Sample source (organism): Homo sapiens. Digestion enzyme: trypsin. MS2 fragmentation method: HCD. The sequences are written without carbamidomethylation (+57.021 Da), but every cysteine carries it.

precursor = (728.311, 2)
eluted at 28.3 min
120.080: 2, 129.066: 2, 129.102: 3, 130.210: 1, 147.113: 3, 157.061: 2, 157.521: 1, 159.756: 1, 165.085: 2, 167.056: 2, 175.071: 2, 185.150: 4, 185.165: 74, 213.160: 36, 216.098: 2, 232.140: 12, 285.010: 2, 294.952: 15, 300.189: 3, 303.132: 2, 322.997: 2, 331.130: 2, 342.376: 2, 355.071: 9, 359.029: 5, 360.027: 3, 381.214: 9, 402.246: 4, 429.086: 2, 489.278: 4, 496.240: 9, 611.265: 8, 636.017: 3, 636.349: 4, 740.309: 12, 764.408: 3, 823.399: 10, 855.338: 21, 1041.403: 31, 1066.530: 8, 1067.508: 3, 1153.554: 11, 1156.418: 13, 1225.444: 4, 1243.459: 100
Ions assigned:
* 147.113 = y1
* 381.214 = y3
* 496.240 = y4
* 611.265 = y5
* 740.309 = y6
* 855.338 = y7
* 1041.403 = y9
* 1156.418 = y10
* 1243.459 = y11
* 213.160 = b2
* 300.189 = b3
* 129.102 = y1-H2O
* 1225.444 = y11-H2O
* 185.165 = a2
* 120.080 = Imm-F
Suggested sequence: IVSDGEDEDDSFK
Assignment confidence: very strong, 99%
Chemical formula: C60H90N14O28
Cleavages seen: 9 of 12
Order taken from the database: I1-V2, G5-E6, S11-F12